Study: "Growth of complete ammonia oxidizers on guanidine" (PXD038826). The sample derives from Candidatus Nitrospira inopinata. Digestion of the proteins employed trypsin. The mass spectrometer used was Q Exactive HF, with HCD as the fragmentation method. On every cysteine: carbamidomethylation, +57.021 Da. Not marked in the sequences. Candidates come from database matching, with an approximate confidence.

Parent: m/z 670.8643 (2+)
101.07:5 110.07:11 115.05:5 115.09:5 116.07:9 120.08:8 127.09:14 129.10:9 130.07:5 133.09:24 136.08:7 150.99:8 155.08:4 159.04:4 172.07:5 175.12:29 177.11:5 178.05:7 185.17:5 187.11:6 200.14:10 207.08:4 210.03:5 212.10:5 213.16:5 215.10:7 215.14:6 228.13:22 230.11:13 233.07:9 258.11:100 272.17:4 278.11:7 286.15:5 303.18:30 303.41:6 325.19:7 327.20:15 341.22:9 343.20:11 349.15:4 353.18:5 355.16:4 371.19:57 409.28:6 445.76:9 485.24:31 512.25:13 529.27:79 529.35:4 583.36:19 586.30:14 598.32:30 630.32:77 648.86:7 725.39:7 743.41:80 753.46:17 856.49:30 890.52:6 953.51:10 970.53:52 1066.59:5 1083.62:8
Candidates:
1) [+43.0058]-DVLNLLTPEQR, probability 0.90
Error: +3.3 ppm | Matched intensity: 74% | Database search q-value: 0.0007 | From protein: Periplasmic heavy metal sensor (NITINOP_2655, A0A0S4KYV7) | Taxon: Candidatus Nitrospira | Observed mass: 1339.714 Da | Stretches of unproven order: P8-E9
Interpreted peaks: 101.07 [immonium Q], 159.04 [b1], 175.12 [y1], 185.17 [internal VL-CO], 200.14 [internal LN-CO], 213.16 [internal VL], 215.14 [internal LT], 228.13 [internal LN], 230.11 [a2], 258.11 [b2], 286.15 [y2-NH3], 303.18 [y2], 327.20 [internal VLN], 341.22 [internal LNL], 343.20 [a3], 353.18 [b3-H2O], 355.16 [internal PEQ], 371.19 [b3], 485.24 [b4], 512.25 [y4-NH3], 529.27 [y4], 598.32 [b5], 630.32 [y5], 725.39 [y6-H2O], 743.41 [y6], 856.49 [y7], 953.51 [y8-NH3], 970.53 [y8], 1066.59 [y9-NH3], 1083.62 [y9]